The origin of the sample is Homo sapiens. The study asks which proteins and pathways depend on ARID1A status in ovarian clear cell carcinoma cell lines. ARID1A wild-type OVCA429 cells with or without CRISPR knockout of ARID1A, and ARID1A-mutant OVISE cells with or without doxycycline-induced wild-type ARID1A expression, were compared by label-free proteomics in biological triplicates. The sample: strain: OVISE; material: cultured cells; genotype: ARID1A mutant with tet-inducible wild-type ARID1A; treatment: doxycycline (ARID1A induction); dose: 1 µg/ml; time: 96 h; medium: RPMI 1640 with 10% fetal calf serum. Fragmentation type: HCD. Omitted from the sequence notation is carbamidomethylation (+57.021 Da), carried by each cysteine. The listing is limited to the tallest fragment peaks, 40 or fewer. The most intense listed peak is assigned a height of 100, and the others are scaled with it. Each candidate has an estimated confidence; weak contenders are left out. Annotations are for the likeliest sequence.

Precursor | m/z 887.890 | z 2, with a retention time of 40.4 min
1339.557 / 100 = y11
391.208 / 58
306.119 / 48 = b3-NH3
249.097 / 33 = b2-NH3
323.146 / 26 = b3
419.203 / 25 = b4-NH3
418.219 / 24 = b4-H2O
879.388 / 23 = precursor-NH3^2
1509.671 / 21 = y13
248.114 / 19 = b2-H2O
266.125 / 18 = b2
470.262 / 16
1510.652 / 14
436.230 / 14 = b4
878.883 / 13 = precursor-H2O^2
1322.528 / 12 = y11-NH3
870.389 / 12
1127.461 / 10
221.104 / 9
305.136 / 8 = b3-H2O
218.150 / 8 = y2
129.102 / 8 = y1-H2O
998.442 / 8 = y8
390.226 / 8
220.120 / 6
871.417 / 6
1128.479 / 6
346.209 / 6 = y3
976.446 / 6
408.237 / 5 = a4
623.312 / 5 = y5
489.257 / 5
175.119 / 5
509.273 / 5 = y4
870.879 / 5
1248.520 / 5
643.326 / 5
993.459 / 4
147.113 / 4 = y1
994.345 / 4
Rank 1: QHGIPDETCNNYQAK - 0.99
PTMs: only the fixed ones | Elemental formula: C73H111N23O27S | Intensity explained: 70% | Bond coverage: 9 of 14 | Source protein: Cathepsin Z (CTSZ, Q9UBR2) | Protein positions: 146-160 | Taxon: Homo sapiens | Neutral mass: 1773.765 Da